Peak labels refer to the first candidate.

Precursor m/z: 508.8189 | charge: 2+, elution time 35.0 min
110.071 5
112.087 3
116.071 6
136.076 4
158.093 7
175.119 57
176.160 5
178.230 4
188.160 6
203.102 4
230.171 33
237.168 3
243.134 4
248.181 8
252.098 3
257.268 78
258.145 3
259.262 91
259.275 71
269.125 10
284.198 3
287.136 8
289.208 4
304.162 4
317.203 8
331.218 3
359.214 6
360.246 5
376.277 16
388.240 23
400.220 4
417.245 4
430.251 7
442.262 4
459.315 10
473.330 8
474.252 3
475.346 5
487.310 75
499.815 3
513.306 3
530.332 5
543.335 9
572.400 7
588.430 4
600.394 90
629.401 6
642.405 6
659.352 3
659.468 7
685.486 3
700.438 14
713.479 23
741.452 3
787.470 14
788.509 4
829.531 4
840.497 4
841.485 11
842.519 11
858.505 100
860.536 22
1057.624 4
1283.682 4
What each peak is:
175.119	y1
304.162	y2
417.245	y3
530.332	y4
629.401	y5
700.438	y6
317.203	b1
388.240	b2
487.310	b3
600.394	b4
713.479	b5
842.519	b6
158.093	y1-NH3
287.136	y2-NH3
400.220	y3-NH3
513.306	y4-NH3
289.208	a1
360.246	a2
459.315	a3
572.400	a4
685.486	a5
499.815	parent-H2O++
284.198	internal-AVL
112.087	imm(R-NH3)
230.171	cleaved tag
Top hit: (tmt)-SAVLIER
Certainty: 99%
PTMs: a TMT 6/10/11-plex tag on the N-terminus | Formula: C42[13C]4H82N11[15N]O13 | Calculated monoisotopic mass: 1015.6229 Da | Mass error: +0.4 ppm | Share of listed intensity explained: 43% | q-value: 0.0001 | Species: Bacillus subtilis | Observed mass: 1015.623 Da | Order taken from the database: none

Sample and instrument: Organism: Bacillus subtilis PY79. Conditions of this sample: strain: PY79; material: mature spores; extract: high pH reversed-phase peptide fraction; fraction: 4. For digestion, trypsin was used. Instrument: Orbitrap Fusion.